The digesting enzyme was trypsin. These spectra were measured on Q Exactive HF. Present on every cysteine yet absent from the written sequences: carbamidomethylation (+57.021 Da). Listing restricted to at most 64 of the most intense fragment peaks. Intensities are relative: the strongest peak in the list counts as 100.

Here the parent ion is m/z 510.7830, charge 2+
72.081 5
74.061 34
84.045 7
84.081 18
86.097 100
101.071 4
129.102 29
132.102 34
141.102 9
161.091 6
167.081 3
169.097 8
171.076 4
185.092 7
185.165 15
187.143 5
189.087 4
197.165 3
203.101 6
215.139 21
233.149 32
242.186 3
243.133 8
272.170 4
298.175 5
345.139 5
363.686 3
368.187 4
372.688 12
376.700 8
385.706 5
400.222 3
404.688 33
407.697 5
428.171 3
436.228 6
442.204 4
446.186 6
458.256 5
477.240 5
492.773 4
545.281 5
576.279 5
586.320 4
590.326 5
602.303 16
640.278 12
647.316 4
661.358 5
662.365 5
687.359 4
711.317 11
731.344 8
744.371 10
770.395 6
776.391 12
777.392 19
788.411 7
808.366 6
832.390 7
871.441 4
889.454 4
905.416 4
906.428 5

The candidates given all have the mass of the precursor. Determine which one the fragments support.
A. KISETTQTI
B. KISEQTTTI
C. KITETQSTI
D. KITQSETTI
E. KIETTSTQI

The answer is B.

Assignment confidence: confident, 99%
Peak labels:
y1 +I: 132.10
y2 +T: 233.15
b2 +KI: 242.19
b4 +SE: 458.26
b5 +Q: 586.32
b6 +T: 687.36
b7 +T: 788.41
b8 +T: 889.45
y2-18: 215.14
b7-18: 770.40
b7-18^2+: 385.71
b8-18: 871.44
b8-18^2+: 436.23
int SEQ: 345.14
int SEQT: 446.19
Imm-T: 74.06
Imm-E-18: 84.05
Imm-K-17: 84.08
Imm-L/I: 86.10
Imm-Q: 101.07
Probable second peptide in the scan: IEDALNSTR, 2+, precursor 509.76. Ions: b2 243.13, y4 477.24, y5 590.33, y6 661.36, y7 776.39